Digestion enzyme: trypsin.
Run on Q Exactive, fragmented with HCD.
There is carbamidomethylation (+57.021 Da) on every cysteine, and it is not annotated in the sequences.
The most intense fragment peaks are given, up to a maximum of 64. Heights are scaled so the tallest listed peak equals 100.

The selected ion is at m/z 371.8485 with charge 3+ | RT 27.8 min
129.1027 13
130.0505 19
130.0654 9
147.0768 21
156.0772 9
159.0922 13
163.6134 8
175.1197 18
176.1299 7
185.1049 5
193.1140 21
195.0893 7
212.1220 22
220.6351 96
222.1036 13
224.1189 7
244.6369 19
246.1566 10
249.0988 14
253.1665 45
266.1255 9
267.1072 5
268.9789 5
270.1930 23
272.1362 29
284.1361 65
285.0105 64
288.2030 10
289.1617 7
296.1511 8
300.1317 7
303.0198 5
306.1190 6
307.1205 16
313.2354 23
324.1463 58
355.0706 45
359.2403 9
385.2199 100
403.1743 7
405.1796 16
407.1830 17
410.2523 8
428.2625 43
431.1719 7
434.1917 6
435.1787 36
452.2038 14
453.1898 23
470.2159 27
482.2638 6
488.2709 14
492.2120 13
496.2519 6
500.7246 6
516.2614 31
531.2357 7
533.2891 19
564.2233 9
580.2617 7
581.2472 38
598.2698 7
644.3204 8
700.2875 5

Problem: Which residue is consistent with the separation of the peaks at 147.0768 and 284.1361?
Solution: The difference is 137.0593, which corresponds to histidine (H), residue mass 137.0589.

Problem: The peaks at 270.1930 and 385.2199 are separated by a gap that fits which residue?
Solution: The spacing of 115.0269 matches aspartate (D), whose residue mass is 115.0269.

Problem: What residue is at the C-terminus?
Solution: Glutamine, Q.

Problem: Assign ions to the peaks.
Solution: 147.0768 y_1 | 284.1361 y_2 | 470.2159 y_3 | 598.2698 y_4 | 500.7246 y_7 2+ | 270.1930 b_2 | 385.2199 b_3 | 193.1140 b_3 2+ | 516.2614 b_4 | 644.3204 b_5 | 130.0505 y_1-NH3 | 266.1255 y_2-H2O | 267.1072 y_2-NH3 | 452.2038 y_3-H2O | 453.1898 y_3-NH3 | 580.2617 y_4-H2O | 581.2472 y_4-NH3 | 492.2120 y_7-NH3 2+ | 253.1665 b_2-NH3 | 403.1743 internal RDM | 531.2357 internal RDMQ | 159.0922 W immonium

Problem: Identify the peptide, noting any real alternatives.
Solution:
1. IRDMQWHQ | near certain

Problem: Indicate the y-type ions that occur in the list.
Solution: y1, y2, y3, y4 and y7.

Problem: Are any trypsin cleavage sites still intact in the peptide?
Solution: The peptide has 1, after R2.